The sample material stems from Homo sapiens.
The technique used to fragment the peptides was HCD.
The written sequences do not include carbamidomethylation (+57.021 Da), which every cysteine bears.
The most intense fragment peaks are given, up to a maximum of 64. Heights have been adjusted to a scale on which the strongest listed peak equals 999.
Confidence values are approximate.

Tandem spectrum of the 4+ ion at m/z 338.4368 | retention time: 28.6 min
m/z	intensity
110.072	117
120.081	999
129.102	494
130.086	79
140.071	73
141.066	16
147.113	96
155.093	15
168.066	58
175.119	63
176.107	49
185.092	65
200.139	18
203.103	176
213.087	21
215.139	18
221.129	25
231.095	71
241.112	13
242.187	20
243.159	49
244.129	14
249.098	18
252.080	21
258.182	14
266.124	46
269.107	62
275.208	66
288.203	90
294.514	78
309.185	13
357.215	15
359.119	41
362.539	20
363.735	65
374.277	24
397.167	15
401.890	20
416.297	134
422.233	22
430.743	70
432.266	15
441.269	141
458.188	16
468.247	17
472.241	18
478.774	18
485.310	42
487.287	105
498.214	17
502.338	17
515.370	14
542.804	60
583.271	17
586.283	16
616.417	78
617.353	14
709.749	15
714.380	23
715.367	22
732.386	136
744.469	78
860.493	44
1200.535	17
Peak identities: 147.113 is y1 | 275.208 is y2 | 374.277 is y3 | 502.338 is y4 | 617.353 is y5 | 309.185 is y5++ | 732.386 is y6 | 860.493 is y7 | 430.743 is y7++ | 487.287 is y8++ | 401.890 is y10+++ | 129.102 is y1-H2O | 130.086 is y1-NH3 | 258.182 is y2-NH3 | 485.310 is y4-NH3 | 243.159 is y4-NH3++ | 714.380 is y6-H2O | 715.367 is y6-NH3 | 422.233 is y7-NH3++ | 478.774 is y8-NH3++ | 542.804 is y9-H2O++ | 221.129 is a2 | 242.187 is int LK | 244.129 is int KD | 357.215 is int LKD | 359.119 is int DDQ | 458.188 is int DDQV | 472.241 is int LKDD | 120.081 is immonium F
Sequence: FTELKDDQVKK, 99%
Modified residues: none
Calculated mass: 1349.7191 Da
Mass error: -0.7 ppm
Intensity explained: 60%
Source protein: Hexokinase-1 (HK1, P19367)
Position in protein: 11-21